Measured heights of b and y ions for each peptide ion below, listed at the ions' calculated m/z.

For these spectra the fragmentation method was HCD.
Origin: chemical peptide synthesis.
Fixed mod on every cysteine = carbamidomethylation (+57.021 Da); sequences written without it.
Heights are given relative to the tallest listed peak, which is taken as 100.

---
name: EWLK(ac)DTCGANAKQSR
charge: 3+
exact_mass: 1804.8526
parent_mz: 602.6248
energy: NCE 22
msms:
- Mz: 316.129
  int: 6
  ion: "b2"
- Mz: 352.196
  int: 2
  ion: "y6^2+"
- Mz: 416.225
  int: 4
  ion: "y8^2+"
- Mz: 496.241
  int: 7
  ion: "y9^2+"
- Mz: 546.764
  int: 20
  ion: "y10^2+"
- Mz: 599.319
  int: 2
  ion: "b4"
- Mz: 604.278
  int: 100
  ion: "y11^2+"
- Mz: 689.331
  int: 69
  ion: "y12^2+"
- Mz: 745.873
  int: 47
  ion: "y13^2+"

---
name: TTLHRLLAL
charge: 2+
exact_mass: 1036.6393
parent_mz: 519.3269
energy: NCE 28
msms:
- Mz: 132.102
  int: 15
  ion: "y1"
- Mz: 203.103
  int: 29
  ion: "b2"
- Mz: 203.139
  int: 21
  ion: "y2"
- Mz: 305.177
  int: 7
  ion: "b5^2+"
- Mz: 316.223
  int: 3
  ion: "y3"
- Mz: 361.719
  int: 43
  ion: "b6^2+"
- Mz: 418.261
  int: 100
  ion: "b7^2+"
- Mz: 429.307
  int: 1
  ion: "y4"
- Mz: 453.246
  int: 8
  ion: "b4"
- Mz: 453.780
  int: 86
  ion: "b8^2+"
- Mz: 468.803
  int: 23
  ion: "y8^2+"
- Mz: 585.408
  int: 29
  ion: "y5"
- Mz: 609.347
  int: 10
  ion: "b5"
- Mz: 722.467
  int: 73
  ion: "y6"
- Mz: 835.551
  int: 59
  ion: "y7"
- Mz: 906.552
  int: 10
  ion: "b8"
- Mz: 936.599
  int: 3
  ion: "y8"

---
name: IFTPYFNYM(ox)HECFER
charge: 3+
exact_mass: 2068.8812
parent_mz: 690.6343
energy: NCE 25
msms:
- Mz: 175.119
  int: 2
  ion: "y1"
- Mz: 261.160
  int: 32
  ion: "b2"
- Mz: 362.207
  int: 13
  ion: "b3"
- Mz: 512.702
  int: 1
  ion: "y7^2+"
- Mz: 594.234
  int: 2
  ion: "y8^2+"
- Mz: 611.261
  int: 3
  ion: "y4"
- Mz: 651.255
  int: 5
  ion: "y9^2+"
- Mz: 724.790
  int: 12
  ion: "y10^2+"
- Mz: 740.303
  int: 2
  ion: "y5"
- Mz: 806.321
  int: 14
  ion: "y11^2+"
- Mz: 854.848
  int: 100
  ion: "y12^2+"
- Mz: 877.362
  int: 3
  ion: "y6"
- Mz: 883.871
  int: 1
  ion: "b13^2+"
- Mz: 905.372
  int: 68
  ion: "y13^2+"
- Mz: 978.906
  int: 13
  ion: "y14^2+"
- Mz: 1024.397
  int: 2
  ion: "y7"

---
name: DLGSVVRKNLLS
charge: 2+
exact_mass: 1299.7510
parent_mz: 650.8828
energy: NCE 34
msms:
- Mz: 106.050
  int: 8
  ion: "y1"
- Mz: 219.134
  int: 23
  ion: "y2"
- Mz: 229.118
  int: 100
  ion: "b2"
- Mz: 286.140
  int: 50
  ion: "b3"
- Mz: 373.172
  int: 35
  ion: "b4"
- Mz: 428.256
  int: 8
  ion: "b8^2+"
- Mz: 464.801
  int: 4
  ion: "y8^2+"
- Mz: 472.240
  int: 8
  ion: "b5"
- Mz: 485.277
  int: 46
  ion: "b9^2+"
- Mz: 508.317
  int: 15
  ion: "y9^2+"
- Mz: 536.827
  int: 54
  ion: "y10^2+"
- Mz: 541.819
  int: 46
  ion: "b10^2+"
- Mz: 571.309
  int: 4
  ion: "b6"
- Mz: 574.356
  int: 4
  ion: "y5"
- Mz: 593.369
  int: 35
  ion: "y11^2+"
- Mz: 598.362
  int: 31
  ion: "b11^2+"
- Mz: 727.410
  int: 12
  ion: "b7"
- Mz: 730.457
  int: 23
  ion: "y6"
- Mz: 829.525
  int: 46
  ion: "y7"
- Mz: 855.505
  int: 31
  ion: "b8"
- Mz: 928.594
  int: 27
  ion: "y8"
- Mz: 969.548
  int: 15
  ion: "b9"
- Mz: 1015.626
  int: 23
  ion: "y9"
- Mz: 1072.647
  int: 100
  ion: "y10"
- Mz: 1082.632
  int: 15
  ion: "b10"

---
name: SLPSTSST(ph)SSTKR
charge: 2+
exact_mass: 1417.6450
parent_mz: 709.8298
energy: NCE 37
msms:
- Mz: 175.119
  int: 81
  ion: "y1"
- Mz: 201.123
  int: 31
  ion: "b2"
- Mz: 491.294
  int: 30
  ion: "y4"
- Mz: 578.326
  int: 76
  ion: "y5"
- Mz: 609.772
  int: 100
  ion: "y11^2+"
- Mz: 933.404
  int: 41
  ion: "y8"
- Mz: 1034.451
  int: 38
  ion: "y9"
- Mz: 1218.536
  int: 42
  ion: "y11"

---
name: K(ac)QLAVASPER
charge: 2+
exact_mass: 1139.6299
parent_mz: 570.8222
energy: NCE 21
msms:
- Mz: 175.119
  int: 3
  ion: "y1"
- Mz: 299.171
  int: 77
  ion: "b2"
- Mz: 401.214
  int: 24
  ion: "y3"
- Mz: 412.255
  int: 44
  ion: "b3"
- Mz: 483.293
  int: 29
  ion: "b4"
- Mz: 488.246
  int: 31
  ion: "y4"
- Mz: 559.283
  int: 69
  ion: "y5"
- Mz: 582.361
  int: 33
  ion: "b5"
- Mz: 653.398
  int: 14
  ion: "b6"
- Mz: 658.352
  int: 46
  ion: "y6"
- Mz: 729.389
  int: 63
  ion: "y7"
- Mz: 740.430
  int: 10
  ion: "b7"
- Mz: 842.473
  int: 100
  ion: "y8"
- Mz: 966.525
  int: 2
  ion: "b9"
- Mz: 970.532
  int: 8
  ion: "y9"

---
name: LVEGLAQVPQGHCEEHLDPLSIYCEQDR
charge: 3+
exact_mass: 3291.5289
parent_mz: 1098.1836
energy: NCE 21
msms:
- Mz: 175.119
  int: 9
  ion: "y1"
- Mz: 213.160
  int: 9
  ion: "b2"
- Mz: 399.224
  int: 6
  ion: "b4"
- Mz: 512.308
  int: 12
  ion: "b5"
- Mz: 583.345
  int: 9
  ion: "b6"
- Mz: 640.801
  int: 3
  ion: "y10^2+"
- Mz: 711.404
  int: 21
  ion: "b7"
- Mz: 810.472
  int: 53
  ion: "b8"
- Mz: 823.386
  int: 3
  ion: "y13^2+"
- Mz: 870.341
  int: 6
  ion: "y6"
- Mz: 892.923
  int: 6
  ion: "b16^2+"
- Mz: 949.465
  int: 15
  ion: "b17^2+"
- Mz: 1006.978
  int: 47
  ion: "b18^2+"
- Mz: 1032.443
  int: 12
  ion: "y16^2+"
- Mz: 1070.457
  int: 9
  ion: "y8"
- Mz: 1112.047
  int: 6
  ion: "b20^2+"
- Mz: 1129.484
  int: 6
  ion: "y18^2+"
- Mz: 1242.039
  int: 100
  ion: "y20^2+"
- Mz: 1280.594
  int: 38
  ion: "y10"
- Mz: 1291.574
  int: 21
  ion: "y21^2+"
- Mz: 1391.121
  int: 18
  ion: "y23^2+"
- Mz: 1395.621
  int: 9
  ion: "y11"
- Mz: 1476.174
  int: 6
  ion: "y25^2+"
- Mz: 1559.716
  int: 3
  ion: "b27^2+"

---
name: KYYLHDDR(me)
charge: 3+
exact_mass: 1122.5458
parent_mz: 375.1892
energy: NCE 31
msms:
- Mz: 189.135
  int: 38
  ion: "y1"
- Mz: 228.118
  int: 1
  ion: "b3^2+"
- Mz: 278.627
  int: 100
  ion: "y4^2+"
- Mz: 292.166
  int: 1
  ion: "b2"
- Mz: 304.162
  int: 71
  ion: "y2"
- Mz: 335.169
  int: 35
  ion: "y5^2+"
- Mz: 416.701
  int: 21
  ion: "y6^2+"
- Mz: 419.188
  int: 66
  ion: "y3"
- Mz: 455.229
  int: 3
  ion: "b3"
- Mz: 498.233
  int: 15
  ion: "y7^2+"
- Mz: 556.247
  int: 62
  ion: "y4"
- Mz: 568.313
  int: 2
  ion: "b4"
- Mz: 669.331
  int: 46
  ion: "y5"
- Mz: 832.395
  int: 11
  ion: "y6"